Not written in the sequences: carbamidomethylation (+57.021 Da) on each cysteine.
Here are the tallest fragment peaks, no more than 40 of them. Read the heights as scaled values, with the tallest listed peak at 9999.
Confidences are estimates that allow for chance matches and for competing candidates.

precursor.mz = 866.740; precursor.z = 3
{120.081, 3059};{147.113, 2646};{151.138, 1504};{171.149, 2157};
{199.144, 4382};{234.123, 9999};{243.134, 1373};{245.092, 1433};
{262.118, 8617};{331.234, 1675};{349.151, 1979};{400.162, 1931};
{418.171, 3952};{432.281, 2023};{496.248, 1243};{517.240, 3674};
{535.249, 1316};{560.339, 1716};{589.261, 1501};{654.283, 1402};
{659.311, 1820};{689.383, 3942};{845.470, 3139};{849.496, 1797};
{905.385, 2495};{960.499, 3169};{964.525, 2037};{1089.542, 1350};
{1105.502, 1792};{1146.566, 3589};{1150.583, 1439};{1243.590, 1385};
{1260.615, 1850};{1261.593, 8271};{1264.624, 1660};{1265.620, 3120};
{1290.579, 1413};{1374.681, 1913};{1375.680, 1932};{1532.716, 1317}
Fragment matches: 147.113 = y1 +K, 331.234 = y3 +AI, 432.281 = y4 +T, 560.339 = y5 +Q, 689.383 = y6 +E, 845.470 = y8 +GV, 960.499 = y9 +D, 1089.542 = y10 +E, 1146.566 = y11 +G, 1261.593 = y12 +N(+0.98), 1374.681 = y13 +L, 262.118 = b2 +NF, 349.151 = b3 +S, 535.249 = b5 +SV, 1243.590 = y12-H2O, 245.092 = b2-NH3, 418.171 = b4-H2O, 517.240 = b5-H2O, 589.261 = b6-NH3, 659.311 = b7-H2O, 234.123 = a2, 120.081 = immonium F, 1375.680 = y13 M+1
Candidates, best first:
* NFSSVAASSGNTTLN(+0.98)GEDGVEQTAIK | 98%
PTMs: deamidation on N15
Chemical formula: C107H172N30O45
Theoretical neutral mass: 2597.2093 Da
Organism: Homo sapiens
Observed mass: 2597.198 Da

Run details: The sample originates from Homo sapiens. Sample conditions: strain: RPE-1; material: cells; time: 2 h chase. Digestion enzyme: trypsin. Precursor fragmentation: HCD.